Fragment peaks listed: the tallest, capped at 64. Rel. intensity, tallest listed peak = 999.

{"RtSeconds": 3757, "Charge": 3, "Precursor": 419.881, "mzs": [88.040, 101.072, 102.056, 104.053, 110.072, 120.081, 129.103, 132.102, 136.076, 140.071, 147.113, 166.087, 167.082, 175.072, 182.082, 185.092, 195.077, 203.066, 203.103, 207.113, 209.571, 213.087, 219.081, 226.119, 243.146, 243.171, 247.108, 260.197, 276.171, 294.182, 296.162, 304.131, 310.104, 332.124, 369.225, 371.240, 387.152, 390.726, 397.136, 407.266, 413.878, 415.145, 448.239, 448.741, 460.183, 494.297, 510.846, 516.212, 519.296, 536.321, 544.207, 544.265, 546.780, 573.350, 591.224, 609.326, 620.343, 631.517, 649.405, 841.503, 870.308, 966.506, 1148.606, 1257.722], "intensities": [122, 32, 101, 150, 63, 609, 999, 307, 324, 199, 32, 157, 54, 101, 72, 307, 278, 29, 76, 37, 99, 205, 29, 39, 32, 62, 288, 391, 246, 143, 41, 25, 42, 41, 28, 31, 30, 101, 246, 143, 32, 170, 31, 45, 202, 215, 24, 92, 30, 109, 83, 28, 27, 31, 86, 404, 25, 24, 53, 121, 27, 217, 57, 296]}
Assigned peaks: 88.040 -> imm(D), 101.072 -> a1, 104.053 -> imm(M), 120.081 -> imm(F), 136.076 -> imm(Y), 166.087 -> y1, 276.171 -> y2-H2O, 294.182 -> y2, 371.240 -> internal NKK, 390.726 -> y6^2+, 413.878 -> p-H2O^3+, 448.239 -> y7^2+, 460.183 -> b4-H2O, 519.296 -> y4-NH3, 536.321 -> y4, 546.780 -> b9^2+, 591.224 -> b5-H2O, 649.405 -> y5, 966.506 -> y8
Ranked matches:
- QYADMLNKKF (0.99)
Modifications: none
Formula: C57H88N14O16S
Monoisotopic mass: 1256.6223 Da
Backbone bonds with an ion: 7 of 9
Organism: Homo sapiens

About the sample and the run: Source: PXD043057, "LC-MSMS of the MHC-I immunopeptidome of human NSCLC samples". The sample originates from Homo sapiens. Sample conditions: material: lung tumor tissue; clinical group: non-small cell lung carcinoma; extract: MHC class I immunoprecipitation (W6/32), eluted peptides. Data were acquired on peptides that had not been treated with a protease. Instrument of acquisition: orbitrap.